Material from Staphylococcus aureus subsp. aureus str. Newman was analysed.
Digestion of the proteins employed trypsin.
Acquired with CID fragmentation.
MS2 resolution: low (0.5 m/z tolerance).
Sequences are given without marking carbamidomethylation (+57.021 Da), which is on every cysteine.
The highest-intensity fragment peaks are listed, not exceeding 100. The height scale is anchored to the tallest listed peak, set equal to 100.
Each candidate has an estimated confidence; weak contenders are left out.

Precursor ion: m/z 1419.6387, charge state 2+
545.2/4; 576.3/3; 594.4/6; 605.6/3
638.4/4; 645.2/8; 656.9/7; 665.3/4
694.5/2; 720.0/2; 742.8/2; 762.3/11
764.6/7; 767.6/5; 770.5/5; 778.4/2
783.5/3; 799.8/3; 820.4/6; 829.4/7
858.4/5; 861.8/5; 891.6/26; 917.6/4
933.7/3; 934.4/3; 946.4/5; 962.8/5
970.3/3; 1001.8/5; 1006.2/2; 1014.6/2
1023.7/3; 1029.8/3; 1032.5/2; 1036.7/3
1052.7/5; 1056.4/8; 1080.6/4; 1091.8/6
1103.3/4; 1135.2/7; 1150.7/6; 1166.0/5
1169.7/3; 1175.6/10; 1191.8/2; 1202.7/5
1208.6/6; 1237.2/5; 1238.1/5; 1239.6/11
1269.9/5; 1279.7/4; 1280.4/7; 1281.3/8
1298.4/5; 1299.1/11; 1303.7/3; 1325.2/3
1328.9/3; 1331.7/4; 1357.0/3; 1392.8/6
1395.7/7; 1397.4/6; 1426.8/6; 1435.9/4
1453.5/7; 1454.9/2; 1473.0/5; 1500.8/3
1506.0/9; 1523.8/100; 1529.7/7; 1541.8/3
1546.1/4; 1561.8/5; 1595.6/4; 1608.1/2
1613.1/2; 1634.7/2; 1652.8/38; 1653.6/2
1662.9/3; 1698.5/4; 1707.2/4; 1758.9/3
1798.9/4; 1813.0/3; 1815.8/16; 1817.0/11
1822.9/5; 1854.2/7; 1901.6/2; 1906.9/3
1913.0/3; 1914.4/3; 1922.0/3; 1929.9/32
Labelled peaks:
y_11 1523.8
y_12 1652.8
y_14 1929.9
b_8-H2O 891.6
y_13 1815.8
y_13 13C 1817.0
y_11(2+) 762.3
b_12-NH3 1395.7
y_10 1426.8
y_8 1208.6
y_5 770.5
y_7 1080.6
b_6-H2O 665.3
y_4-H2O 638.4
y_6 917.6
y_13-NH3 1798.9
b_15 1758.9
y_14-NH3 1913.0
b_16 1922.0
b_9 1023.7
y_12-H2O 1634.7
b_7-H2O 778.4
ID: GYTTEMLINYEPSMQYFNEWWK[Label:13C(6)15N(2)] (confidence 90%)
PTMs: a heavy SILAC label on K22 | Elemental formula: C126[13C]6H180N26[15N]2O38S2 | Monoisotopic mass: 2837.2597 Da | Bond coverage: 9 of 21 | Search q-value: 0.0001 | Protein: Glucose-6-phosphate isomerase (pgi, A6QFH3) | Position in protein: 259-280 | Protein's organism: Staphylococcus aureus